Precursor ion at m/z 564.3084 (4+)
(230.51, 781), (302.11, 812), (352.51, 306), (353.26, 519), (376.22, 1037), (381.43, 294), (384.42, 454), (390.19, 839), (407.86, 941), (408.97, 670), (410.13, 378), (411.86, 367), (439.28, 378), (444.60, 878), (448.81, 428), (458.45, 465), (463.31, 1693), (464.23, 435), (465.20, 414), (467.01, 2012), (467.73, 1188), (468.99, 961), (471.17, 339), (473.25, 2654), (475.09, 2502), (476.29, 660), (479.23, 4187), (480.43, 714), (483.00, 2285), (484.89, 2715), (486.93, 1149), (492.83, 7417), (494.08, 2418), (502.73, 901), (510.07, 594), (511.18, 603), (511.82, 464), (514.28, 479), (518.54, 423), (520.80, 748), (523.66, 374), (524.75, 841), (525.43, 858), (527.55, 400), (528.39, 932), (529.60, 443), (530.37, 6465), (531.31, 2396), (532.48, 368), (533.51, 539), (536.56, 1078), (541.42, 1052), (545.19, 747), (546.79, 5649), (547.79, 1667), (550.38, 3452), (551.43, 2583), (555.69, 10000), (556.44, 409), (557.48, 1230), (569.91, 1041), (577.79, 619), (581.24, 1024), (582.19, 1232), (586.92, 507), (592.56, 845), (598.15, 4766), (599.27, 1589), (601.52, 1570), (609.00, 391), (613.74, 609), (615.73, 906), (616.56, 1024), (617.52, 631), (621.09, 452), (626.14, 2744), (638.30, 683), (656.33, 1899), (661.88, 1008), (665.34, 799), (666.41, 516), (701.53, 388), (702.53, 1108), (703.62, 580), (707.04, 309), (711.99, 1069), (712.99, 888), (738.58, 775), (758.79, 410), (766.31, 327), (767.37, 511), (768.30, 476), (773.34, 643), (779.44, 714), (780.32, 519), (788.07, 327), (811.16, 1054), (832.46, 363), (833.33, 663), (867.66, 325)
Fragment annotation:
376.22	y1 +K[+229.1629]
463.31	y2 +S
550.38	y3 +S
665.34	y4 +D
779.44	y5 +N
626.14	y7^2 +NK[+229.1629]
711.99	y9^2 +TA
832.46	b5
502.73	b7^2 +TA
492.83	b9^3 +NK[+229.1629]
598.15	b12^3 +NDS
464.23	y2+i
Assignment: K[+229.1629]EESETANK[+229.1629]NDSSK[+229.1629] (low, 50%) / [+229.1629]-KEESETANK[+229.1629]NDSSK[+229.1629] (low, 40%)
Too few site-determining ions to place the modification firmly.
Taxon: Homo sapiens

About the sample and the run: Sample: Homo sapiens. The proteins had been digested by trypsin. The mass spectrometer used was Orbitrap Fusion Lumos, with CID as the fragmentation method. Expect fragment mass errors of up to 0.5 m/z.